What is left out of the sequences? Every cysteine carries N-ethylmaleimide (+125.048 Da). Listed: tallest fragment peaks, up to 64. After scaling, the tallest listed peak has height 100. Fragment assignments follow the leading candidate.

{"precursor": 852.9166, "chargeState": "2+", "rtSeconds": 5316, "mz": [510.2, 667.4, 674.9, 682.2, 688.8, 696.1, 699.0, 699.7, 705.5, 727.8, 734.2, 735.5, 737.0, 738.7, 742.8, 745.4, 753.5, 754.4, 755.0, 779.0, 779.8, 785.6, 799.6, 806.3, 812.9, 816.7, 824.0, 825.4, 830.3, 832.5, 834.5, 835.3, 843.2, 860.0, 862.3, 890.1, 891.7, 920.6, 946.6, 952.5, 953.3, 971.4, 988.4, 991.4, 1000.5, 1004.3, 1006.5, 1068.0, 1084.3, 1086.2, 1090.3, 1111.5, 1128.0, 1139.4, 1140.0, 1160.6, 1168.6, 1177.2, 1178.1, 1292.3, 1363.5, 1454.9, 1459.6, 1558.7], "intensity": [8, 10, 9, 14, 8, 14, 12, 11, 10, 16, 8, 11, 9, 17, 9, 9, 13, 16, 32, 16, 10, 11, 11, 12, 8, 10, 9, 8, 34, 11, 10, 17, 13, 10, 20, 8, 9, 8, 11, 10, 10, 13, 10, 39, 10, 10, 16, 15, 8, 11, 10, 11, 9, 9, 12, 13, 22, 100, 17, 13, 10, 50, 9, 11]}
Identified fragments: 862.3 y7, 991.4 y8 +E, 1090.3 y9 +V, 1177.2 y10 +S, 1292.3 y11 +D, 1363.5 y12 +A, 738.7 y13^2 +I, 843.2 b8, 1558.7 b14, 510.2 b5-H2O, 696.1 b7-H2O, 988.4 b9-H2O, 682.2 y12^2 or y6-NH3, 1178.1 y10 M+1
Ranking:
1) DIIADSVEYMVNAHK 0.99
Chemical formula: C74H117N19O25S | Cleavages seen: 8 of 14 | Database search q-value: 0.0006 | Neutral mass: 1703.819 Da

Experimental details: Cleavage enzyme: trypsin. Which instrument and fragmentation? Orbitrap Fusion Lumos and CID. MS2 resolution: low (0.5 m/z tolerance).